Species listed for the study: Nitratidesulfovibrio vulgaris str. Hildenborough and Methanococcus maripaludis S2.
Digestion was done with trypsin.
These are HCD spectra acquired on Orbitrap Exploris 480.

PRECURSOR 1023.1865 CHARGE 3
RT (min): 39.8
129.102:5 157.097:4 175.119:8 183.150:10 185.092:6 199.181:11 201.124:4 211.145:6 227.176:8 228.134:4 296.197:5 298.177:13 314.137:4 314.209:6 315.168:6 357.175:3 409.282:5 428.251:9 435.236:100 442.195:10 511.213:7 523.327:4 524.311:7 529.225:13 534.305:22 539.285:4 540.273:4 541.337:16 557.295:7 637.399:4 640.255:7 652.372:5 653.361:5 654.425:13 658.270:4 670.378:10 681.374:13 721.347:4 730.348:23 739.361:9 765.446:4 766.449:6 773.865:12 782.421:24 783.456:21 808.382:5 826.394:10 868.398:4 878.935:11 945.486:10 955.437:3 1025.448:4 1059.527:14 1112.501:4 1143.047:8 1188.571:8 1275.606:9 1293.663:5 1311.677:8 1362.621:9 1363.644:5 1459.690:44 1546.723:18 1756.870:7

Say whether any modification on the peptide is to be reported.
Negative.

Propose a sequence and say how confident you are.
1) IISLNIEPSEQSPISPSSENYTFVPYR, probability 99%

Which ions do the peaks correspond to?
175.119 → y1
435.236 → y3
534.305 → y4
681.374 → y5
782.421 → y6
945.486 → y7
1059.527 → y8
1188.571 → y9
1275.606 → y10
1459.690 → y12
730.348 → y12²⁺
1546.723 → y13
773.865 → y13²⁺
1756.870 → y15
878.935 → y15²⁺
1143.047 → y20²⁺
227.176 → b2
314.209 → b3
541.337 → b5
654.425 → b6
783.456 → b7
1311.677 → b12
721.347 → y12-H2O²⁺
296.197 → b3-H2O
409.282 → b4-H2O
523.327 → b5-H2O
524.311 → b5-NH3
637.399 → b6-NH3
765.446 → b7-H2O
1293.663 → b12-H2O
199.181 → a2
157.097 → int PS-CO
183.150 → int PI-CO
185.092 → int PS
201.124 → int IS
211.145 → int PI
228.134 → int LN
298.177 → int SPI
314.137 → int EPS
315.168 → int SLN
357.175 → int NIE
428.251 → int ISLN
442.195 → int PSEQ
529.225 → int PSEQS

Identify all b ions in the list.
b2, b3, b5, b6, b7 and b12.

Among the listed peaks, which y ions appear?
y1, y3, y4, y5, y6, y7, y8, y9, y10, y12, y13, y15 and y20.

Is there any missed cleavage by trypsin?
Missed cleavages: none.

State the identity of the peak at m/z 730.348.
The ion observed at m/z 730.348 is y12²⁺. It represents the last 12 residues (PSSENYTFVPYR), charge 2+.